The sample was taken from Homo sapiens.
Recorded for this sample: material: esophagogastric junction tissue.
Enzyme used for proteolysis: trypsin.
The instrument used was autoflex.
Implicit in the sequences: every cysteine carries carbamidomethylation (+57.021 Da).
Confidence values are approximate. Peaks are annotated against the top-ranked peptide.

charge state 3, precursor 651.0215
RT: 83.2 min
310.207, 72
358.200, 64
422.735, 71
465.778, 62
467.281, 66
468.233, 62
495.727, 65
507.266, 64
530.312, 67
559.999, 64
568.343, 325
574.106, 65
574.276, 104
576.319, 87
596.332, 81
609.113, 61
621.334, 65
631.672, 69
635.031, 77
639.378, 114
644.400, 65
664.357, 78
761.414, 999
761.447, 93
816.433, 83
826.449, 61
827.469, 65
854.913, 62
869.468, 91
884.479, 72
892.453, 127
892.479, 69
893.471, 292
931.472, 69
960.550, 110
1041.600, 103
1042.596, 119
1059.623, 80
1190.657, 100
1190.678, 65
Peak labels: 530.312 is b(10)++ | 596.332 is y(10)++ | 664.357 is y(5) | 761.414 is y(6) | 892.453 is y(7) | 960.550 is b(9) | 1041.600 is b(10)-H2O | 1042.596 is b(10)-H2O iso1 | 1059.623 is b(10) | 1190.657 is b(11)
Rank 1: AIDPHLLLSVMPQLEFK [0.75]
Observed mass: 1950.043 Da